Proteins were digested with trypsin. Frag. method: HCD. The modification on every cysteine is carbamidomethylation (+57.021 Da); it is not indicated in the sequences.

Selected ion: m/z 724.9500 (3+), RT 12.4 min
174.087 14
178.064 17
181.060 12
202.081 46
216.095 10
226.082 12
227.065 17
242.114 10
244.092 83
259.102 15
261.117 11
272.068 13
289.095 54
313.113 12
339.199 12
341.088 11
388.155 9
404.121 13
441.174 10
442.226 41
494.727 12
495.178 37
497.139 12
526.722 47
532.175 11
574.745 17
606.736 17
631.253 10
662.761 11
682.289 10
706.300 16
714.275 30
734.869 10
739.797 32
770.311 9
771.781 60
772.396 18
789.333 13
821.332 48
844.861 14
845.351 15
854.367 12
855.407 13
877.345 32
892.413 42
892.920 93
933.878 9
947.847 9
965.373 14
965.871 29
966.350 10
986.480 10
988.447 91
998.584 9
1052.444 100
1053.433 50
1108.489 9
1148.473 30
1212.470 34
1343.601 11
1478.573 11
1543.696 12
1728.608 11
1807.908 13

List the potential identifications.
DQCQVDSQCPGQM(ox)KCCR
Confidence: almost certain, 99%
Competing matches: none close

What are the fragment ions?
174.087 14 unknown
178.064 17 unknown
181.060 12 unknown
202.081 46 unknown
216.095 10 a2
226.082 12 b2-H2O
227.065 17 b2-NH3
242.114 10 unknown
244.092 83 b2
259.102 15 unknown
261.117 11 unknown
272.068 13 unknown
289.095 54 unknown
313.113 12 unknown
339.199 12 unknown
341.088 11 unknown
388.155 9 unknown
404.121 13 b3
441.174 10 y6-NH3++
442.226 41 unknown
494.727 12 y8-CH4SO++
495.178 37 y3
497.139 12 unknown
526.722 47 y8++
532.175 11 b4
574.745 17 unknown
606.736 17 y9++
631.253 10 b5
662.761 11 unknown
682.289 10 unknown
706.300 16 unknown
714.275 30 y11++
734.869 10 unknown
739.797 32 y12-CH4SO++
770.311 9 y5
771.781 60 y12++
772.396 18 unknown
789.333 13 y13-CH4SO++
821.332 48 y13++
844.861 14 unknown
845.351 15 unknown
854.367 12 unknown
855.407 13 unknown
877.345 32 unknown
892.413 42 unknown
892.920 93 unknown
933.878 9 unknown
947.847 9 unknown
965.373 14 y15++
965.871 29 y15++ isotope
966.350 10 unknown
986.480 10 unknown
988.447 91 unknown
998.584 9 unknown
1052.444 100 y8
1053.433 50 unknown
1108.489 9 unknown
1148.473 30 y9-CH4SO
1212.470 34 y9
1343.601 11 unknown
1478.573 11 unknown
1543.696 12 unknown
1728.608 11 unknown
1807.908 13 unknown

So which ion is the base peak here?
That peak, m/z 1052.444, is y8: the last 8 residues (PGQMKCCR), charge 1+.

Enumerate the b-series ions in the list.
b2, b3, b4 and b5.

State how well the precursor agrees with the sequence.
The calculated m/z is 724.9498, so the error is +0.3 ppm.

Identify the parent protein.
WAP four-disulfide core domain protein 2 (WFDC2, Q14508), residues 95 to 111.